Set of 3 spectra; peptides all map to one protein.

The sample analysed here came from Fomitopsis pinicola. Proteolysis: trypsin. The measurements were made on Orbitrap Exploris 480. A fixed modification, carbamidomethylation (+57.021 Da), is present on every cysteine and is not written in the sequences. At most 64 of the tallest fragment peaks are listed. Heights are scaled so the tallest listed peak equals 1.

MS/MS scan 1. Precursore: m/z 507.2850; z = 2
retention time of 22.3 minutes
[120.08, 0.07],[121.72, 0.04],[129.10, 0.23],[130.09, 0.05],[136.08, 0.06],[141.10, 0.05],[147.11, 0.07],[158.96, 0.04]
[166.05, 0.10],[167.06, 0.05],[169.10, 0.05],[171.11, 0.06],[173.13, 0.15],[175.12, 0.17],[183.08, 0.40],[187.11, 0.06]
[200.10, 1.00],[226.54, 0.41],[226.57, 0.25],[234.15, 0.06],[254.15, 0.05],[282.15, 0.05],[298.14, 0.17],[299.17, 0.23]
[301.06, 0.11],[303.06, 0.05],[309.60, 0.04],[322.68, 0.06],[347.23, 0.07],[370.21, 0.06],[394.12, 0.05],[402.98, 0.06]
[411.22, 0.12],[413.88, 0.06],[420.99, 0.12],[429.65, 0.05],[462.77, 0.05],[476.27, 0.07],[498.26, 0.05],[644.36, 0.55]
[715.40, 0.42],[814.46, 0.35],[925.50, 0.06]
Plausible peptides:
  AQVAPAELSK - 0.99
Explained peaks:
- b2, 200.10
- y6, 644.36
- y7, 715.40
- b2-17, 183.08
- y8, 814.46
- y1-18, 129.10
- b3, 299.17
- int(PAE), 298.14
- int(PAEL), 411.22
- y1, 147.11
- y3, 347.23
- y4, 476.27
- y9-17, 925.50
- b4, 370.21
- int(VA), 171.11
- y2, 234.15
- y6^2, 322.68
- b3-17, 282.15
- y9-18^2, 462.77
- y1-17, 130.09
- int(AP-28), 141.10
- int(PAELS), 498.26
- int(AP), 169.10

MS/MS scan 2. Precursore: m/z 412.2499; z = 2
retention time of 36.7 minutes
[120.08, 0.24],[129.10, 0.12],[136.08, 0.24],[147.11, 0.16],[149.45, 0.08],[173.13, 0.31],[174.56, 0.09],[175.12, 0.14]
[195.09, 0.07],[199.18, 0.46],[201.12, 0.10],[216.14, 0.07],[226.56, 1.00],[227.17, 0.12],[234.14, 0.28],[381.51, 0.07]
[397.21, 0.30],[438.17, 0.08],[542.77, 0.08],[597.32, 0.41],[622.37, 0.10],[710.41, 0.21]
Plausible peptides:
  ILSIYSK - 0.99
Explained peaks:
- a2, 199.18
- y5, 597.32
- int(LS-28), 173.13
- y3, 397.21
- y2, 234.14
- imm Y, 136.08
- y6, 710.41
- y1, 147.11
- b2, 227.17
- y1-18, 129.10
- int(LS), 201.12
- y2-18, 216.14

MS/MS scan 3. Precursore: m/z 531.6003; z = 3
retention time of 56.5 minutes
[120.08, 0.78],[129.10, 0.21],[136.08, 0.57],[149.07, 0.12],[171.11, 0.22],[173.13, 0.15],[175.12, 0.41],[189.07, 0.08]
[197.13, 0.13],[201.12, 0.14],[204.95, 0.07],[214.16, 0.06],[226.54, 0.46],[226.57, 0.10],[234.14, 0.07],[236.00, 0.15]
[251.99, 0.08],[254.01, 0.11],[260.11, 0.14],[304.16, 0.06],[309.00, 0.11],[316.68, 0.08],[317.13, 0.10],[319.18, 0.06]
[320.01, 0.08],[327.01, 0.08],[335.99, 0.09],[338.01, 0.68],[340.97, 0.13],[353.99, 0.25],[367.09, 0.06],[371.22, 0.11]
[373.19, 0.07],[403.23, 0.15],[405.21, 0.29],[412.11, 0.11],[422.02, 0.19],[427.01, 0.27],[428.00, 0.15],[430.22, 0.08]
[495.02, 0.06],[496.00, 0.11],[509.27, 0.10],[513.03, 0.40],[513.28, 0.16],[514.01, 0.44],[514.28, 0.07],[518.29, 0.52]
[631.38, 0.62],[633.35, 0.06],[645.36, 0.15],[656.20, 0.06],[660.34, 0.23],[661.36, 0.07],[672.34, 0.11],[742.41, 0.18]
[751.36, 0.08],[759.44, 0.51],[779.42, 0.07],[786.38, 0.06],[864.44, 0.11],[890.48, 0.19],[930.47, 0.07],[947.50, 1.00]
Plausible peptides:
  VRQEFFNYFQSK - 0.99
Explained peaks:
- b2-17^2, 120.08
- imm Y, 136.08
- b5, 660.34
- y1-18, 129.10
- b4, 513.28
- y5, 672.34
- y4, 509.27
- y2, 234.14
- y6, 786.38
Looks chimeric with: IGMQLLTER/2 at m/z 530.79, with b2 171.11, y1 175.12, y2 304.16, y3 405.21, y4 518.29, y5 631.38, y6 759.44, y7 890.48, y8 947.50

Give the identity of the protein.
Alanine--tRNA ligase (ALA1, S8E422, Fomitopsis schrenkii).

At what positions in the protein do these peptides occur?
VRQEFFNYFQSK (14-25), ILSIYSK (505-511), AQVAPAELSK (641-650).

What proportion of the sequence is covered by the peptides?
They cover 3% of the protein, 29 of its 958 residues.